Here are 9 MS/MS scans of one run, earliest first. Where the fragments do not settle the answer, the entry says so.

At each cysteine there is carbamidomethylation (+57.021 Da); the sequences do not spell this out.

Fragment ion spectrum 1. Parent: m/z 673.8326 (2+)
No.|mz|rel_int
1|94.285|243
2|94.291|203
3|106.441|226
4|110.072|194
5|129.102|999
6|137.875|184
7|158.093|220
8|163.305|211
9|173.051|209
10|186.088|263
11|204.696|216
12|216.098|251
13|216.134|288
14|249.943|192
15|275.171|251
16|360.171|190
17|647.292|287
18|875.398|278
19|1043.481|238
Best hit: SKSPALDSCPQR with an M+1 precursor
Conf.: 85%
Other contenders: something else, probability 15%
Annotation: 158.093 is y1-NH3 | 216.134 is b2 | 275.171 is a3 | 647.292 is y5 | 875.398 is y7 | 1043.481 is b10

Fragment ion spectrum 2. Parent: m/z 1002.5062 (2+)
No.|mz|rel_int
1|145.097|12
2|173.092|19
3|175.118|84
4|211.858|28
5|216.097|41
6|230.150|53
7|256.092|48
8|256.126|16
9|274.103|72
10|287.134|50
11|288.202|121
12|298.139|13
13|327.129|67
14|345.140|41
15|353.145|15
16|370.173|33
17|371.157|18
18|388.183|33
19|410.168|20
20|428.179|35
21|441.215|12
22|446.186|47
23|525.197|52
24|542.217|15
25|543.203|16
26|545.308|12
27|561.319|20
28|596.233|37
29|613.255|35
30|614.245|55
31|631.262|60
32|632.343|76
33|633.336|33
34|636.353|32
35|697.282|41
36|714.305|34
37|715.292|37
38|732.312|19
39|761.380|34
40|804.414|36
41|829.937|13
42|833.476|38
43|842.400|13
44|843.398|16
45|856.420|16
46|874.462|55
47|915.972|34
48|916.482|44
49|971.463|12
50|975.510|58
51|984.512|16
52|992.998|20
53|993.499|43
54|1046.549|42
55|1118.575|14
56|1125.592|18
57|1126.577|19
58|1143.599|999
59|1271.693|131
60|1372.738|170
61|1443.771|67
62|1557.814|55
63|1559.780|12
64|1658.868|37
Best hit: GN(+0.98)TATNATKPATLETGAEVR with an M+1 precursor
Conf.: 90%
Annotation: 145.097 is TA-CO internal | 173.092 is TA internal | 175.118 is y1 | 216.097 is TN internal | 230.150 is TK internal | 256.092 is b3-H2O | 274.103 is b3 | 287.134 is ATN internal | 327.129 is b4-H2O | 345.140 is b4 | 388.183 is TATN internal | 428.179 is b5-H2O | 446.186 is b5 | 542.217 is b6-H2O | 543.203 is b6-NH3 | 613.255 is b7-H2O | 614.245 is b7-NH3 | 631.262 is b7 | 632.343 is y6 | 636.353 is y12++ | 714.305 is b8-H2O | 715.292 is b8-NH3 | 732.312 is b8 | 761.380 is y7 | 829.937 is y16++ | 842.400 is b9-H2O | 843.398 is b9-H2O M+1 | 856.420 is b18-H2O++ | 874.462 is y8 | 915.972 is y18++ | 975.510 is y9 | 992.998 is precursor-H2O++ | 993.499 is precursor-NH3++ | 1046.549 is y10 | 1125.592 is y11-H2O | 1126.577 is y11-NH3 | 1143.599 is y11 | 1271.693 is y12 | 1372.738 is y13 | 1443.771 is y14 | 1557.814 is y15 | 1658.868 is y16

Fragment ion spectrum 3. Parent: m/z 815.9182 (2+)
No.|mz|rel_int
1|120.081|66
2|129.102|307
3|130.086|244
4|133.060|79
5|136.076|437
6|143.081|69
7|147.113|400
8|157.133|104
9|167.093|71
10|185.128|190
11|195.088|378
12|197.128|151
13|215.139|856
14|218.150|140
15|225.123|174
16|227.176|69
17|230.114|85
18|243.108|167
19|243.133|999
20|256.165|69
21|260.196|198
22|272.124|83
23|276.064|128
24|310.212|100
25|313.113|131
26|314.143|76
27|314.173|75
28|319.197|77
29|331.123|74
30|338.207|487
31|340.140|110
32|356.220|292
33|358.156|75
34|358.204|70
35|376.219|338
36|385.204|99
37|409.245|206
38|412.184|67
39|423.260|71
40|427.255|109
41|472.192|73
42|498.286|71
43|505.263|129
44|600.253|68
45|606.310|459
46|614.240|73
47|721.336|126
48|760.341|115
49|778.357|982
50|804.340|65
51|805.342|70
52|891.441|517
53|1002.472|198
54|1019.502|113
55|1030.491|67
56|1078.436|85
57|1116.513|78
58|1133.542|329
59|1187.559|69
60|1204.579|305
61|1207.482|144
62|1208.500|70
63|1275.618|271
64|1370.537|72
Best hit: no confident match

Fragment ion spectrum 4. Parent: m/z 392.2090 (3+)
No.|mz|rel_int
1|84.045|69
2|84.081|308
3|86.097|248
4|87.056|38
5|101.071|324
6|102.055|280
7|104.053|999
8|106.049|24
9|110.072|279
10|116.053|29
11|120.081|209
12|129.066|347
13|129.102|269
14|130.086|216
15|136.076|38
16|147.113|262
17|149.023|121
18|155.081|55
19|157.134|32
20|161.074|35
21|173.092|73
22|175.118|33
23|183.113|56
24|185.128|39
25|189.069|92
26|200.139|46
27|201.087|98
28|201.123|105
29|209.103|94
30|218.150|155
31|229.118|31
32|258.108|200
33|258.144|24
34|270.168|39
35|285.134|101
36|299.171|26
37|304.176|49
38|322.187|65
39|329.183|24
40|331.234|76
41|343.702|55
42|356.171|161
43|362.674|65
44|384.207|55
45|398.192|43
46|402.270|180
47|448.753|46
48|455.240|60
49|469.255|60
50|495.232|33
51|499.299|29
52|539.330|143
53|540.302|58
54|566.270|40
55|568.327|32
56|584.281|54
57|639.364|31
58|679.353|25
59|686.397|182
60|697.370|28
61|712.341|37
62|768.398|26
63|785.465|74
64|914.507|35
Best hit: MGAEVFHALAK with an M+1 precursor
Conf.: 99%
Annotation: 84.045 is immonium E-H2O | 84.081 is immonium K-NH3 | 86.097 is immonium L/I | 101.071 is GA-CO internal | 102.055 is immonium E | 104.053 is immonium M | 110.072 is immonium H | 120.081 is immonium F | 129.066 is GA internal | 129.102 is y1-H2O | 130.086 is y1-NH3 | 147.113 is y1 | 157.134 is AL-CO internal | 161.074 is a2 | 173.092 is AE-CO internal | 185.128 is AL internal | 189.069 is b2 | 200.139 is y2-H2O | 201.087 is AE internal | 201.123 is y2-NH3 | 209.103 is HA internal | 218.150 is y2 | 229.118 is EV internal | 258.108 is GAE internal | 270.168 is y5++ | 285.134 is FH internal | 322.187 is HAL internal | 331.234 is y3 | 343.702 is y6++ | 356.171 is FHA internal | 402.270 is y4 | 448.753 is y8-H2O++ | 455.240 is VFHA internal | 469.255 is FHAL internal | 539.330 is y5 | 686.397 is y6 | 785.465 is y7 | 914.507 is y8

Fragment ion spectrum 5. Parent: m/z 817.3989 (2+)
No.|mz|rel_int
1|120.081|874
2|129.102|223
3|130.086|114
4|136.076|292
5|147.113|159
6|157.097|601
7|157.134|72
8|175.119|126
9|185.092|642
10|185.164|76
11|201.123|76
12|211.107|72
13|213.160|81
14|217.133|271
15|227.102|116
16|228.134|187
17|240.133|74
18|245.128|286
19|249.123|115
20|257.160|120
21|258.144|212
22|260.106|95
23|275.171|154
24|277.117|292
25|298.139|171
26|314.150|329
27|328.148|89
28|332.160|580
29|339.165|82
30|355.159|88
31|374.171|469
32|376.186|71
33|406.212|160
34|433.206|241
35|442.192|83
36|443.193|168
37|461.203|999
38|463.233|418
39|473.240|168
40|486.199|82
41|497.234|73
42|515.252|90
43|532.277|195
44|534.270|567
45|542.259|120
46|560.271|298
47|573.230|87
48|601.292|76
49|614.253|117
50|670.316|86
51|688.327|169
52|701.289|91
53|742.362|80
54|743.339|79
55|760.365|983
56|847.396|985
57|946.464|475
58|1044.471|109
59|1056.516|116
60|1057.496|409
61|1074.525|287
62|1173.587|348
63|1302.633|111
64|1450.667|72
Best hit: SPFEVQVGP(+15.99)E(+14.02)AGMQK
Conf.: 90%
Annotation: 120.081 is immonium F | 129.102 is y1-H2O | 130.086 is y1-NH3 | 147.113 is y1 | 157.097 is a2 | 185.092 is b2 | 217.133 is PF-CO internal | 228.134 is VQ internal | 245.128 is PF internal | 249.123 is FE-CO internal | 257.160 is y2-H2O | 258.144 is y2-NH3 | 260.106 is MQ internal | 275.171 is y2 | 277.117 is FE internal | 314.150 is b3-H2O | 328.148 is P(+15.99)E(+14.02)A internal | 332.160 is b3 | 374.171 is PFE internal | 376.186 is FEV internal | 406.212 is y3 | 433.206 is a4 | 443.193 is b4-H2O | 461.203 is b4 | 463.233 is y4 | 473.240 is PFEV internal | 532.277 is a5 | 534.270 is y5 | 542.259 is b5-H2O | 560.271 is b5 | 670.316 is b6-H2O | 688.327 is b6 | 847.396 is y8 | 946.464 is y9 | 1056.516 is y10-H2O | 1057.496 is y10-NH3 | 1074.525 is y10 | 1173.587 is y11 | 1302.633 is y12

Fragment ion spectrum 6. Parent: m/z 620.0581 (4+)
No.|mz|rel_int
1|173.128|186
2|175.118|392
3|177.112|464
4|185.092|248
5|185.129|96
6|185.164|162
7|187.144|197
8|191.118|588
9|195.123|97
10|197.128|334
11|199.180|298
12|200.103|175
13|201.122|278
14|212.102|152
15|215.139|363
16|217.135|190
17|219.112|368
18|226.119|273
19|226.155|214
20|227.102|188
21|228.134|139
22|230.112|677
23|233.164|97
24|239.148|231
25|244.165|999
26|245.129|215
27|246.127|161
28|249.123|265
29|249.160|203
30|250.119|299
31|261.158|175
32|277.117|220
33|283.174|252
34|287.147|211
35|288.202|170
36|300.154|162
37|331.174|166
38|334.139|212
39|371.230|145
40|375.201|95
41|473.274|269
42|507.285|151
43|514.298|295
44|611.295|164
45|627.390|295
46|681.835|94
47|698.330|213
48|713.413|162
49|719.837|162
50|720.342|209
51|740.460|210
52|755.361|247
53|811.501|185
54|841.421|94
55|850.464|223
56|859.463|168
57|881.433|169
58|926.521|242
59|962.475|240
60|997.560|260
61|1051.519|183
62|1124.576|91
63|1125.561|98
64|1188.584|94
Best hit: TGAAFADYGAHIIHGAANAM(+15.99)YLPK with an M+1 precursor
Conf.: 60%
Other contenders: something else, probability 40%
Annotation: 212.102 is b3-H2O | 226.155 is y2-H2O | 230.112 is b3 | 244.165 is y2 | 859.463 is y8-CH4SO | 1051.519 is y10 | 1188.584 is y11

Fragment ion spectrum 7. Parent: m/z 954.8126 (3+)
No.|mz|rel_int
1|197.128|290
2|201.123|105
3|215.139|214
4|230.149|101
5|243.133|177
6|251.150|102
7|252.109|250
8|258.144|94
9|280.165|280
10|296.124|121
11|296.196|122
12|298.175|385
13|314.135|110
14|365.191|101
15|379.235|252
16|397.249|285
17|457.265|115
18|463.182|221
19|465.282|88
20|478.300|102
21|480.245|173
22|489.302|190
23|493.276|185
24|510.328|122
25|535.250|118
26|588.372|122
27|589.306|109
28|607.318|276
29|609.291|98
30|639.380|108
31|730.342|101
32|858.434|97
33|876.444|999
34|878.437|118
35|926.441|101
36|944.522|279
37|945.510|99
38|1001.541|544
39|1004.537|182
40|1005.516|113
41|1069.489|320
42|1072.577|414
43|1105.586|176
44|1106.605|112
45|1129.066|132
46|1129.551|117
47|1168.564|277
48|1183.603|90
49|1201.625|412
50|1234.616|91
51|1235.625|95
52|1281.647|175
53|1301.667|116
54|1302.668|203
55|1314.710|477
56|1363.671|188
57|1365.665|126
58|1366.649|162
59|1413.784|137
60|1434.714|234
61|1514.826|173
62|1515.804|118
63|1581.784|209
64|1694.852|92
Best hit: E(+14.02)VLHNPSYDVLFAEETKPGLEGFEK
Conf.: 85%
Other contenders: something else, probability 15%
Annotation: 215.139 is a2 | 243.133 is b2 | 258.144 is y2-H2O | 365.191 is LHN internal | 463.182 is PSYD internal | 465.282 is a4 | 480.245 is y4 | 493.276 is b4 | 535.250 is b9++ | 589.306 is b5-H2O | 607.318 is b5 | 609.291 is y5 | 858.434 is y8-H2O | 876.444 is y8 | 1004.537 is y9 | 1069.489 is b9 | 1105.586 is y10 | 1168.564 is b10 | 1234.616 is y11 | 1235.625 is y11 M+1 | 1281.647 is b11 | 1363.671 is y12 | 1434.714 is y13 | 1581.784 is y14 | 1694.852 is y15

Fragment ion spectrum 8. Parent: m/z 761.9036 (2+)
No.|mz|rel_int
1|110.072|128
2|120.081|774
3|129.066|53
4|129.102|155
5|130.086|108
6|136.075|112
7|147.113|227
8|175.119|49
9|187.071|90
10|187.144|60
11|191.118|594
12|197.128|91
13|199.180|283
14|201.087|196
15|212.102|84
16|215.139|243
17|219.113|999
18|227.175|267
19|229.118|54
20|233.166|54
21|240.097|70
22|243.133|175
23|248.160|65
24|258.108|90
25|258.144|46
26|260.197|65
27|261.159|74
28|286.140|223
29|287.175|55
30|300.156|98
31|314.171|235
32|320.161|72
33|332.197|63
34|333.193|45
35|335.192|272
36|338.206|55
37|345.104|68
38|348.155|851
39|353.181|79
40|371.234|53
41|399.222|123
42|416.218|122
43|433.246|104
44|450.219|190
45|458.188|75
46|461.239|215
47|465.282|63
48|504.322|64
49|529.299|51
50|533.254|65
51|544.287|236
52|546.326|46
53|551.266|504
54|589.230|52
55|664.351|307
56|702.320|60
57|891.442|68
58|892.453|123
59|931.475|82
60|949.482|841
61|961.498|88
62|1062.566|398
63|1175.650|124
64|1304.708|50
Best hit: FAELLGE(+14.02)VVTDSTK
Conf.: 35%
Other contenders: something else, probability 65%
Annotation: 120.081 is immonium F | 129.102 is y1-H2O | 130.086 is y1-NH3 | 147.113 is y1 | 191.118 is a2 | 199.180 is LL-CO internal | 201.087 is AE internal | 215.139 is EL-CO internal | 219.113 is b2 | 227.175 is LL internal | 243.133 is EL internal | 248.160 is y2 | 300.156 is GE(+14.02)V internal | 314.171 is AEL internal | 320.161 is a3 | 335.192 is y3 | 348.155 is b3 | 399.222 is GE(+14.02)VV internal | 433.246 is a4 | 450.219 is y4 | 461.239 is b4 | 533.254 is y5-H2O | 551.266 is y5 | 892.453 is y8 | 931.475 is y9-H2O | 949.482 is y9 | 1062.566 is y10 | 1175.650 is y11

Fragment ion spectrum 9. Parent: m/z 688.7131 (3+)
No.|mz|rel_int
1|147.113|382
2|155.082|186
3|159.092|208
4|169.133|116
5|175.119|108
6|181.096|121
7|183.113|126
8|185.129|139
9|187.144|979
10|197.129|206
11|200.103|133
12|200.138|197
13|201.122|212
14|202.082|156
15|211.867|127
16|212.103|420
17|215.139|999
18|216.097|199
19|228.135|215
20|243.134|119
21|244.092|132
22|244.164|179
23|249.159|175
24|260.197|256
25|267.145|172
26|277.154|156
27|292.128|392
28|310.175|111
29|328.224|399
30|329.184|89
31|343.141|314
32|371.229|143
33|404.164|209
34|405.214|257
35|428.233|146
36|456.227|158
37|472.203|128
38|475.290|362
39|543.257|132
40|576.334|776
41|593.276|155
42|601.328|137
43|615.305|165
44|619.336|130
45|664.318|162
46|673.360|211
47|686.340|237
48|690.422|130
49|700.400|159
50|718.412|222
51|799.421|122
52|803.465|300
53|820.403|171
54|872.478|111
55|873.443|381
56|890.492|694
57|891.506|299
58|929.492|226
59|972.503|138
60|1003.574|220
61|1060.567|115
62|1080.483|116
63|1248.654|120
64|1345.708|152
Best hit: TLLYQVPGGMLSNLTSQLK with an M+1 precursor
Conf.: 99%
Annotation: 147.113 is y1 | 155.082 is PG internal | 183.113 is LS-H2O internal | 187.144 is a2 | 197.129 is b2-H2O | 200.138 is QV-CO internal | 201.122 is LS internal | 202.082 is SN internal | 212.103 is PGG internal | 215.139 is b2 | 216.097 is SQ internal | 228.135 is QV internal | 249.159 is LY-CO internal | 260.197 is y2 | 277.154 is LY internal | 292.128 is YQ internal | 328.224 is b3 | 329.184 is NLT internal | 343.141 is PGGM internal | 371.229 is y3-NH3 | 405.214 is LYQ internal | 456.227 is PGGML internal | 475.290 is y4 | 543.257 is PGGMLS internal | 576.334 is y5 | 601.328 is b5-H2O | 619.336 is b5 | 673.360 is y13++ | 690.422 is a6 | 700.400 is b6-H2O | 718.412 is b6 | 803.465 is y7 | 872.478 is b8 | 890.492 is y8 | 929.492 is b9 | 1003.574 is y9 | 1248.654 is y12 | 1345.708 is y13

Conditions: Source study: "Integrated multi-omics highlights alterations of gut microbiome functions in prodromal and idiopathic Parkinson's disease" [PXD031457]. Fecal proteins reduced (DTT), alkylated (iodoacetamide), SP3 bead clean-up, trypsin digestion, two peptide elution fractions; nanoLC on Acclaim PepMap C18 coupled via TriVersa NanoMate to Q Exactive HF, full MS 350-1550 m/z at 120,000 resolution, label-free. Conditions of this sample: organism: human gut metagenome; material: feces. Digest: trypsin. Note that the instrument was Q Exactive HF.